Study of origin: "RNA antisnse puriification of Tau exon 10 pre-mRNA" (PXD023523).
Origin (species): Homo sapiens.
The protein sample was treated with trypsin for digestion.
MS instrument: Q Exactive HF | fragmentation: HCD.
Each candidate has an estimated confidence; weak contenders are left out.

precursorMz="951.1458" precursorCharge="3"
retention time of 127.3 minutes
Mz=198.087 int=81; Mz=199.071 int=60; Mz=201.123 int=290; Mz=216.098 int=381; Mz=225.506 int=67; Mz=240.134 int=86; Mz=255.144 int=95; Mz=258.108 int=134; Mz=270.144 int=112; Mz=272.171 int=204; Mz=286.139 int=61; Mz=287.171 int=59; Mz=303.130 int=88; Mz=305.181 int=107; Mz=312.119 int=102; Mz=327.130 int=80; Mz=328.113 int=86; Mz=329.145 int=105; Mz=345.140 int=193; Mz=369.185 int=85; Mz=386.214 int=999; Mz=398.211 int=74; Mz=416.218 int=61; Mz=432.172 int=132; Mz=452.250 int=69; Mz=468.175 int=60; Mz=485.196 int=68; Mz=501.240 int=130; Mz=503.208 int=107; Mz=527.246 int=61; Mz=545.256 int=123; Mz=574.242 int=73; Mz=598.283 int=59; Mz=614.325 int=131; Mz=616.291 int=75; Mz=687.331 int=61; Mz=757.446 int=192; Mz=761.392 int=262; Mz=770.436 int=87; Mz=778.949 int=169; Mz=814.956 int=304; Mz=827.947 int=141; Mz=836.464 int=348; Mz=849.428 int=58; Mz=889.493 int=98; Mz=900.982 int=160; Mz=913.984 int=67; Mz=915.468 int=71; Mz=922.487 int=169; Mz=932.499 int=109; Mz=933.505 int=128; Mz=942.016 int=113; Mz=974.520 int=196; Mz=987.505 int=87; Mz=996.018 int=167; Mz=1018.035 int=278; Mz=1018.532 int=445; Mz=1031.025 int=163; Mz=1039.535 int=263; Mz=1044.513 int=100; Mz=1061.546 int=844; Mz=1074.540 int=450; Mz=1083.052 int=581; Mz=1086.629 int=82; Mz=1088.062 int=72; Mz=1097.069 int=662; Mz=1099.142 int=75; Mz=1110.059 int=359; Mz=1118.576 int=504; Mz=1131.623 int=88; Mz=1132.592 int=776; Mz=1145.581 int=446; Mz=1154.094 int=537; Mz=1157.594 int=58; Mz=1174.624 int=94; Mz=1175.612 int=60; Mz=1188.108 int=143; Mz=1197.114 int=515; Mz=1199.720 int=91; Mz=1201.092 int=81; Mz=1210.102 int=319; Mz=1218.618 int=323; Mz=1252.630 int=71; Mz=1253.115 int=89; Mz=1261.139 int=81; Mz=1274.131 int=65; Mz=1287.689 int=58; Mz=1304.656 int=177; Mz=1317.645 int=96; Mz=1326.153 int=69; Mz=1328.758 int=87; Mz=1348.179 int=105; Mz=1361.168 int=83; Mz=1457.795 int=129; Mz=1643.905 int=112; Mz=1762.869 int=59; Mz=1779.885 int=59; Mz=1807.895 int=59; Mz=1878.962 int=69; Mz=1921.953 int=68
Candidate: LSSQEAASSFGDDRLLIEK[Carbamyl]FIDNPR
Assignment confidence: 90%
Competing matches: none in contention
Modifications: carbamylation on K19
Molecular formula: C123H195N35O43
Mass error: +0.3 ppm
Bond coverage: 19 of 24
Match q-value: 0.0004
Taxon: Homo sapiens
Residues the ladder does not order: L1-S2, S3-Q4, G11-D12, R14-L15, P24-R25
What each peak is: internal-SQ-H2O 198.087 | b2 201.123 | internal-SQ 216.098 | y2-NH3 255.144 | internal-QE 258.108 | b3-H2O 270.144 | y2 272.171 | internal-SSQ 303.130 | internal-DNP 327.130 | internal-QEA 329.145 | internal-SQE 345.140 | y3-NH3 369.185 | y3 386.214 | b4 416.218 | internal-SSQE 432.172 | y4 501.240 | b5-H2O 527.246 | b5 545.256 | b6-H2O 598.283 | y5 614.325 | b6 616.291 | b7 687.331 | y6 761.392 | y12-NH3++ 770.436 | y12++ 778.949 | y13-NH3++ 827.947 | y13++ 836.464 | y15-NH3++ 913.984 | y7-NH3 915.468 | y15++ 922.487 | y7 932.499 | y7 M+1 933.505 | y16-NH3++ 987.505 | y16++ 996.018 | y17-NH3++ 1031.025 | y17++ 1039.535 | y8-NH3 1044.513 | y8 1061.546 | y18-NH3++ 1074.540 | y18++ 1083.052 | y19-NH3++ 1110.059 | y19++ 1118.576 | y20-NH3++ 1145.581 | y20++ 1154.094 | y9-NH3 1157.594 | y9 1174.624 | y21-NH3++ 1210.102 | y21++ 1218.618 | y22-NH3++ 1274.131 | y10 1287.689 | y23-NH3++ 1317.645 | y23++ 1326.153 | y24-NH3++ 1361.168